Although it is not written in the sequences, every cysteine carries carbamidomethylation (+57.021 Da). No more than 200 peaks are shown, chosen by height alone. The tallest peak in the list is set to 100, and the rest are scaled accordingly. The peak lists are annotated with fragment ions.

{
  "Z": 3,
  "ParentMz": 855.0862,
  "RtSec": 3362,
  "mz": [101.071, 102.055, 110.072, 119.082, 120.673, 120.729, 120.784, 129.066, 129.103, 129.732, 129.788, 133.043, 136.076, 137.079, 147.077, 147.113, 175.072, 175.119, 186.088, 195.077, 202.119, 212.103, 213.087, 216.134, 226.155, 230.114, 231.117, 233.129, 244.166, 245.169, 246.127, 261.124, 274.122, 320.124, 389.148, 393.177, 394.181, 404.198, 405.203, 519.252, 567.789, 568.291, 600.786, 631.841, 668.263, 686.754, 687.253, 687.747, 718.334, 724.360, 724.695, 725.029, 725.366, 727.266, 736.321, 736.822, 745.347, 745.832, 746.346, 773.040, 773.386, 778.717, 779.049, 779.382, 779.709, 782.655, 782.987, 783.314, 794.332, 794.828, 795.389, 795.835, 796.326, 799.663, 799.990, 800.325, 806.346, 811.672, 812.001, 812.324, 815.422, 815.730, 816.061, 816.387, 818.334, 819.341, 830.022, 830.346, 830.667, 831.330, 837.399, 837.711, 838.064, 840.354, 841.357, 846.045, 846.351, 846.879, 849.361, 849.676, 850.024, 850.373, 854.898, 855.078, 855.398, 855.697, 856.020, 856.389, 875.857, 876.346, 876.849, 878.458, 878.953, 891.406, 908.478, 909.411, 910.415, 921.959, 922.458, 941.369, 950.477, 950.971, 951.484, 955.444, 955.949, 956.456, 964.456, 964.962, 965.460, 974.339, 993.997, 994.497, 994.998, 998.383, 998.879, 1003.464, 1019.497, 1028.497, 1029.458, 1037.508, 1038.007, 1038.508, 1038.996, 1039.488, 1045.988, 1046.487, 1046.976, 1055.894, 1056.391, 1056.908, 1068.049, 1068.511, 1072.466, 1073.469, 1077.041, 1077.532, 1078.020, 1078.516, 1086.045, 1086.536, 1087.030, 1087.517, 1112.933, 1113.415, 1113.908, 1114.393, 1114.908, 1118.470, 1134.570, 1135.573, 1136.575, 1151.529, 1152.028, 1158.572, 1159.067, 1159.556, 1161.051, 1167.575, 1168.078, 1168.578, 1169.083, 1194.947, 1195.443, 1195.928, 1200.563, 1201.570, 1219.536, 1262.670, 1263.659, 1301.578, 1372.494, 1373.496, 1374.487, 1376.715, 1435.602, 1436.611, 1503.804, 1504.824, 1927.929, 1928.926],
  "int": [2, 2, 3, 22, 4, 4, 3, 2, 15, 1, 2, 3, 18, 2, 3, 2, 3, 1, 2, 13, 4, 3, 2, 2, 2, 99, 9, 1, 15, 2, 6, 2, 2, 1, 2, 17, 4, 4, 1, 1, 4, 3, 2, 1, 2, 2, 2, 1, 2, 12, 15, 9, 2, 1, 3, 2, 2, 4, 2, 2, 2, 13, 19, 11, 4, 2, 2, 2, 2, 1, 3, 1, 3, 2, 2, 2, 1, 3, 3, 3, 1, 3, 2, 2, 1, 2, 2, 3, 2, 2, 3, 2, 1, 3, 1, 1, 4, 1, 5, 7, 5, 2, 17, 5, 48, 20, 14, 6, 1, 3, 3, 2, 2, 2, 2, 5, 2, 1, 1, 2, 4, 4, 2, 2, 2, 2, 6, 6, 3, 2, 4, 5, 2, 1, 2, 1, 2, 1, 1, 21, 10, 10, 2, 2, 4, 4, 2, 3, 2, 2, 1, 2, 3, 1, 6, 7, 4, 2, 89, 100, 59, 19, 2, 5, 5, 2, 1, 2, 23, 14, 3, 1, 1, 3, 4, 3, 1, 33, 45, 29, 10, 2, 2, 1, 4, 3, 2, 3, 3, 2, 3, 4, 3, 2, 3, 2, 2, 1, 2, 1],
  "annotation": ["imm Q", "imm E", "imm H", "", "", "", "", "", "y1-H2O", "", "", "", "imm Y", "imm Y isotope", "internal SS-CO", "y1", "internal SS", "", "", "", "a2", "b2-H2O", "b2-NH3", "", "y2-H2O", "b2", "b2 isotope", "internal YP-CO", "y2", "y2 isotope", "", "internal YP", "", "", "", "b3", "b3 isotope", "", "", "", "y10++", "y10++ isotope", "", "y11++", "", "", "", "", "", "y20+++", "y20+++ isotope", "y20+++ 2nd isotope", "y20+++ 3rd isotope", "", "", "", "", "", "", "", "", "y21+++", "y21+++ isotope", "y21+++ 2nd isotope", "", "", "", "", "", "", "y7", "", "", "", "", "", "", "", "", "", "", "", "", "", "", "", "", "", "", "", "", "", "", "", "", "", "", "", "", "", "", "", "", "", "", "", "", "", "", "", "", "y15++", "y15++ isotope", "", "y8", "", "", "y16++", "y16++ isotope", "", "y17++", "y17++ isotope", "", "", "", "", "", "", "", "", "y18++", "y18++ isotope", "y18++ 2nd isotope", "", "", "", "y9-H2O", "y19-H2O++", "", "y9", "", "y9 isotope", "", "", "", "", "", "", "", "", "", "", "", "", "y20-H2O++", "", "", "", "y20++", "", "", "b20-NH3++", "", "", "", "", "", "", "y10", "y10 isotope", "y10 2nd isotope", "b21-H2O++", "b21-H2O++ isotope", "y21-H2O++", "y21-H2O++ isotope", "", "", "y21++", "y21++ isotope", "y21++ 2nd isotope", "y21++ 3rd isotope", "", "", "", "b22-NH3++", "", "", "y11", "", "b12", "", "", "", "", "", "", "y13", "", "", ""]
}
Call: TQYPSSGSHDQLKPELSFSTEPK (high, 99%)
Modifications: none
Elemental formula: C112H171N29O40
Intensity explained: 52%
Stretches of unproven order: T1-Q2, P4-S5, H9-D10, Q11-L12, S17-E21

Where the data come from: Sample details: material: tempeh; extract: SDS lysate, S-Trap tryptic peptides. The peptides come from proteins digested with trypsin. Fragmentation by HCD; spectra measured on Orbitrap Exploris 480.